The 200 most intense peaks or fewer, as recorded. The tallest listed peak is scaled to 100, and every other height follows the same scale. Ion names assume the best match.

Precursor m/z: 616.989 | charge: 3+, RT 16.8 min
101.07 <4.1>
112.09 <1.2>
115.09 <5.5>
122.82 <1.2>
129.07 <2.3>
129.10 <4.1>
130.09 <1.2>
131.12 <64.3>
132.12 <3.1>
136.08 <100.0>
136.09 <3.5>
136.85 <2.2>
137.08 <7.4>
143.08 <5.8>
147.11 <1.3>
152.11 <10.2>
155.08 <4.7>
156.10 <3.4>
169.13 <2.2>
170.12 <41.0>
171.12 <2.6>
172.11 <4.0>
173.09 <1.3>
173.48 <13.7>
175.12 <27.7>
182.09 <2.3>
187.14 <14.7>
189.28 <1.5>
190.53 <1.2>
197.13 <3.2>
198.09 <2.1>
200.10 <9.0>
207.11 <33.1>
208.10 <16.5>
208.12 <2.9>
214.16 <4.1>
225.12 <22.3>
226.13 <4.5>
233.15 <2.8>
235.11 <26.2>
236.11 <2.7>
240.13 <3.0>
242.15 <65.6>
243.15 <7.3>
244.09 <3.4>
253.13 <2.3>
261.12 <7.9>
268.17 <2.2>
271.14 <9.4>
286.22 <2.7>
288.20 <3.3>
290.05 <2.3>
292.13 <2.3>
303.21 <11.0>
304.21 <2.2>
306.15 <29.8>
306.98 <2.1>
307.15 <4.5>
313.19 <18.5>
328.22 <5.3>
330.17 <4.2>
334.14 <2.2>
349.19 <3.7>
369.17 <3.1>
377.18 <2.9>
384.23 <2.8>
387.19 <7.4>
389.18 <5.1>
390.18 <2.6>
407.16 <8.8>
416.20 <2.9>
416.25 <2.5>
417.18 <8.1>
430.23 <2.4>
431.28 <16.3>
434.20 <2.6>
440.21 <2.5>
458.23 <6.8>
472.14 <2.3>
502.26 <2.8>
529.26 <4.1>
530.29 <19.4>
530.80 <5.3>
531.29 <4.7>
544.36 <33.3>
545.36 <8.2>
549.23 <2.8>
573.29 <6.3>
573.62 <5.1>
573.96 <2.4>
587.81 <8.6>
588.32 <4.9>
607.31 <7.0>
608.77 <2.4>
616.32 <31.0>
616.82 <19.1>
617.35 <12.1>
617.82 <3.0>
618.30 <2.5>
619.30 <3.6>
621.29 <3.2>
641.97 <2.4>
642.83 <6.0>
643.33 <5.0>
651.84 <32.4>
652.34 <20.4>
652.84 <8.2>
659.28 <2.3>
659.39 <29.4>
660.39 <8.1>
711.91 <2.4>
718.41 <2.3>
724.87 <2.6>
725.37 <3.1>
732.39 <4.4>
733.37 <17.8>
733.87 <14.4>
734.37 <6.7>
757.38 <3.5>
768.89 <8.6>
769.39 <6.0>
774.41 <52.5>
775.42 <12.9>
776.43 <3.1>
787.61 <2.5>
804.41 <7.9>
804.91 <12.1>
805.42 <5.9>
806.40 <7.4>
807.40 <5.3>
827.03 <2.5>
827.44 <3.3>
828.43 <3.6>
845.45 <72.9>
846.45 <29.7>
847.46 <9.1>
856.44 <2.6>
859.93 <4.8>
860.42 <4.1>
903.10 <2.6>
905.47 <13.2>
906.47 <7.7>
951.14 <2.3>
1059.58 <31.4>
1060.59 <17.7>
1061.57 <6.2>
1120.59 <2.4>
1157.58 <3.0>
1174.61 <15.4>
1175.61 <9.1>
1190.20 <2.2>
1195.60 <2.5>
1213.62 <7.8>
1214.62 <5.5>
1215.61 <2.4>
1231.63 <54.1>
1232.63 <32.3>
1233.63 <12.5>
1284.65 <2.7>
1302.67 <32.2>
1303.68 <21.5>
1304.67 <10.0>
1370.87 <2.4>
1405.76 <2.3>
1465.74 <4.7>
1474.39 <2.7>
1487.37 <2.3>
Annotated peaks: Imm-Q 101.07; Imm-R-NH3 112.09; int(AA-CO) 115.09; int(AG) 129.07; Imm-Y 136.08; Imm-Y M+1 137.08; int(AA) 143.08; int(QA-CO) 172.11; y1 175.12; int(QA) 200.10; int(AY-CO) 207.11; int(AY-CO) M+1 208.12; a2 214.16; b2-NH3 225.12; b2-NH3 M+1 226.13; int(AY) 235.11; int(AY) M+1 236.11; b2 242.15; b2 M+1 243.15; int(AGD) 244.09; int(QAA) 271.14; y2 303.21; int(AAY) 306.15; int(AAY) M+1 307.15; b3 313.19; int(DK(hib)) 330.17; int(AAYA) 377.18; b4 384.23; int(GDK(hib)) 387.19; int(YAGD) 407.16; y3 431.28; int(AGDK(hib)) 458.23; y8^2 530.29; y8^2 M+1 530.80; y4 544.36; y4 M+1 545.36; y9^2 587.81; y10-H2O^2 607.31; y11-H2O^2 642.83; y11-H2O^2 M+1 643.33; y11^2 651.84; y11^2 M+1 652.34; y11^2 M+2 652.84; y5 659.39; y5 M+1 660.39; y12^2 733.37; y12^2 M+1 733.87; y12^2 M+2 734.37; y6-NH3 757.38; y13^2 768.89; y13^2 M+1 769.39; y6 774.41; y6 M+1 775.42; y6 M+2 776.43; y14^2 804.41; y14^2 M+1 804.91; y14^2 M+2 805.42; y7-H2O 827.44; y7 845.45; y7 M+1 846.45; y7 M+2 847.46; y15-NH3^2 859.93; y8 1059.58; y8 M+1 1060.59; y9-NH3 1157.58; y9 1174.61; y9 M+1 1175.61; y10-H2O 1213.62; y10 1231.63; y10 M+1 1232.63; y10 M+2 1233.63; y11 1302.67; y12 1465.74
Putative IDs:
#1 LQAAYAGDK(hib)ADDIQKR, 90%
PTMs: hydroxyisobutyrylation on K9
Share of listed intensity explained: 68%
Backbone bonds with an ion: 14 of 15
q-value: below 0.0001
From protein: Spectrin beta chain, non-erythrocytic 1 (Sptbn1, Q62261)
Position in protein: 1870-1885
Organism: Mus musculus
Residues the ladder does not order: L1-Q2

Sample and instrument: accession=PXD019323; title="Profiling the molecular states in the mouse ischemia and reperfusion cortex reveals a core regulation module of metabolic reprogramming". The analysed material came from Mus musculus. Protease for the digest: trypsin. For these measurements the instrument was Q Exactive Plus and fragmentation was done by HCD.